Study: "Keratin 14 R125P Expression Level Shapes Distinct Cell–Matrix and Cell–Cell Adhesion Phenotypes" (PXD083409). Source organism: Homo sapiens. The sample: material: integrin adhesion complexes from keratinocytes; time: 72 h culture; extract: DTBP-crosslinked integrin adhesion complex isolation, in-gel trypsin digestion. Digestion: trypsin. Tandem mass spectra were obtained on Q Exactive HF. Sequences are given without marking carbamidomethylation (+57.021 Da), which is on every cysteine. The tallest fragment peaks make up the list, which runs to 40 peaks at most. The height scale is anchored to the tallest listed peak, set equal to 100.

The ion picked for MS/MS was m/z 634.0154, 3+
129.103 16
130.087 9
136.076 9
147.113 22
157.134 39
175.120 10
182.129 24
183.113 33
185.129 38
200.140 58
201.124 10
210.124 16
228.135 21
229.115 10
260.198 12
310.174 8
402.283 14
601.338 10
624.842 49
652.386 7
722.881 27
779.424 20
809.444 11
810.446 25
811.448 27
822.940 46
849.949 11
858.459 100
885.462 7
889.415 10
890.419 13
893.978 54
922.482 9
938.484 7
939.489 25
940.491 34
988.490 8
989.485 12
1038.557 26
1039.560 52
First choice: LAASLNEARQELSDKVR
Reliability: very high
Runners-up: -
Formula: C79H138N26O28; Intensity explained: 53%; Backbone bonds with an ion: 8 of 16; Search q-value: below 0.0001; Taxon: Homo sapiens; Observed mass: 1899.024 Da; Residues whose order the peaks leave open: N6-E7, A8-D14, K15-V16
Assigned peaks: 157.134 is a2, 175.120 is y1, 183.113 is int SL-H2O, 185.129 is b2, 200.140 is int LN-CO, 201.124 is int SL, 228.135 is int LN, 402.283 is y3, 601.338 is y10++, 722.881 is y12++, 779.424 is y13++, 822.940 is y14++, 849.949 is y15-NH3++, 858.459 is y15++, 885.462 is y16-NH3++, 893.978 is y16++